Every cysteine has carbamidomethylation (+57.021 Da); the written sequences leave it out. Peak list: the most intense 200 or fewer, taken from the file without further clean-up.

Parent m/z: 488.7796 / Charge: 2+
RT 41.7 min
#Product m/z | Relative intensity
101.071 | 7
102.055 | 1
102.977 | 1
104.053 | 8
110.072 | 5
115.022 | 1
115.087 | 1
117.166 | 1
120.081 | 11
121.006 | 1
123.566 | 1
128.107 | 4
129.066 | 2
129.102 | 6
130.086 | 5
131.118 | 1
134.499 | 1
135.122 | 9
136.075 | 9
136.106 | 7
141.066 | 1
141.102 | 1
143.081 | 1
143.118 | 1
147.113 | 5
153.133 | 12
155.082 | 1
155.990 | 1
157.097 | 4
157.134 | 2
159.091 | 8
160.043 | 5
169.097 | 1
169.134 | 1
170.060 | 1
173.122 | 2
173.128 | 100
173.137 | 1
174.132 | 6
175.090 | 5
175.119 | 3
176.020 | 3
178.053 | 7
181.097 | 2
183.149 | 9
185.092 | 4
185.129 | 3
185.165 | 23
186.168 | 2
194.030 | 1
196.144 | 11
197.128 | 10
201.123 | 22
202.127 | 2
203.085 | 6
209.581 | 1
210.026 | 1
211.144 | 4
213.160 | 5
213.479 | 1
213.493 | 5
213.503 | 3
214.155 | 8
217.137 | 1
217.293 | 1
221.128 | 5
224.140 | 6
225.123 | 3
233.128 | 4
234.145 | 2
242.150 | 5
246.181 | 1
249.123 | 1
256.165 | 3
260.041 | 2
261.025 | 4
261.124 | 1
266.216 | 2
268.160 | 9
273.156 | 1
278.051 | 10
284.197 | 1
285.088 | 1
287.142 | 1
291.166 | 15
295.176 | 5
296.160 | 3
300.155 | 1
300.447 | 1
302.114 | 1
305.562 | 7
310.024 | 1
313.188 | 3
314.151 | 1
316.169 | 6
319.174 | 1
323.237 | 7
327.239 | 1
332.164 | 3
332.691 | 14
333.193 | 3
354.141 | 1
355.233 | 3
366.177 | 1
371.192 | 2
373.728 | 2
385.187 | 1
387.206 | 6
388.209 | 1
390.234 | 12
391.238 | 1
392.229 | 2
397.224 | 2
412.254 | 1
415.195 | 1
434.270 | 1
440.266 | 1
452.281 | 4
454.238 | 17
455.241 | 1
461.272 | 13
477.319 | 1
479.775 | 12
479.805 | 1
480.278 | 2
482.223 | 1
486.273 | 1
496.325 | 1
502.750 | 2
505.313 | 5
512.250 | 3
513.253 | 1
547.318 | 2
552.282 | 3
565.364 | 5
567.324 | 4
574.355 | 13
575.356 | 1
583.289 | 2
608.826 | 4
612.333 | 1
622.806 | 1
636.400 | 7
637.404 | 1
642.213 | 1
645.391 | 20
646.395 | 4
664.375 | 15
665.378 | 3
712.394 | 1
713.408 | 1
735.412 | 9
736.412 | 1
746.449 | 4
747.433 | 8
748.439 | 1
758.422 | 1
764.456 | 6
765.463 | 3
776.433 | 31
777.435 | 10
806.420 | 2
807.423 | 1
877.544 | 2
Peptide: SIMALAVGSK
Probability: 0.99
Lower-ranked matches: nothing close
Chemical formula: C42H77N11O13S | Cleavages seen: 8 of 9 | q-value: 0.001 | From protein: Collagen alpha-3(VI) chain (Col6a3, E9PWQ3) | Residues: 575-584 | Species: Mus musculus
Ions assigned:
104.053 M immonium
129.102 y1-H2O
130.086 y1-NH3
147.113 y1
173.128 a2
174.132 a2 13C
201.123 b2
202.127 b2 13C
234.145 y2
256.165 internal ALA
273.156 y3-H2O
284.197 internal LAV
291.166 y3
314.151 b3-H2O
316.169 internal IMA
332.164 b3
355.233 internal ALAV
385.187 b4-H2O
387.206 internal MALA
388.209 internal MALA 13C
390.234 y4
391.238 y4 13C
461.272 y5
479.775 precursor-H2O^2
480.278 precursor-H2O^2 13C
574.355 y6
575.356 y6 13C
645.391 y7
646.395 y7 13C
758.422 y8-H2O
776.433 y8
777.435 y8 13C

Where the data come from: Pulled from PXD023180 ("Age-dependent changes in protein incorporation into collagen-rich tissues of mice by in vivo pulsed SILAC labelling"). The sample comes from Mus musculus. Sample conditions: treatment: pulsed SILAC heavy lysine diet. The enzyme used for digestion was trypsin. Peptide fragmentation: HCD.